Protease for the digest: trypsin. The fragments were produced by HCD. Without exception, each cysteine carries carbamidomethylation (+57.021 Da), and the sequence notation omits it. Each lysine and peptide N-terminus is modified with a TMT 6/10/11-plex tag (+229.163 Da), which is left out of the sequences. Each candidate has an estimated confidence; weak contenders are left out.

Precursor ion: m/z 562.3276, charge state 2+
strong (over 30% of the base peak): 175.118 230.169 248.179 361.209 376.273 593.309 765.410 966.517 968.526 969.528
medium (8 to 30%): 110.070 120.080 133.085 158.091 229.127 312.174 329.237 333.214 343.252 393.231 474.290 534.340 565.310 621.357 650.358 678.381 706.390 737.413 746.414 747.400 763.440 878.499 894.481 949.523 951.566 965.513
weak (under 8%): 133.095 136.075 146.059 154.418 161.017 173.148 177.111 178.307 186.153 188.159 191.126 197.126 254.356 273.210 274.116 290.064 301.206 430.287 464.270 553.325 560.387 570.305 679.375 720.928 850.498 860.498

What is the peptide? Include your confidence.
{"MLGFLSAR": 0.90}

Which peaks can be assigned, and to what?
175.118 y1; 650.358 y6; 763.440 y7; 361.209 b1; 474.290 b2; 678.381 b4; 878.499 b6; 949.523 b7; 158.091 y1-NH3; 229.127 y2-NH3; 746.414 y7-NH3; 333.214 a1; 850.498 a6; 553.325 prec-H2O^2+; 120.080 imm(F); 230.169 intact tag

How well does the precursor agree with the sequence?
m/z calculated: 562.3284. Resulting error: -1.4 ppm.

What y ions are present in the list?
y1, y6 and y7.

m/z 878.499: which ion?
m/z 878.499 is b6: the first 6 residues (MLGFLS), charge 1+.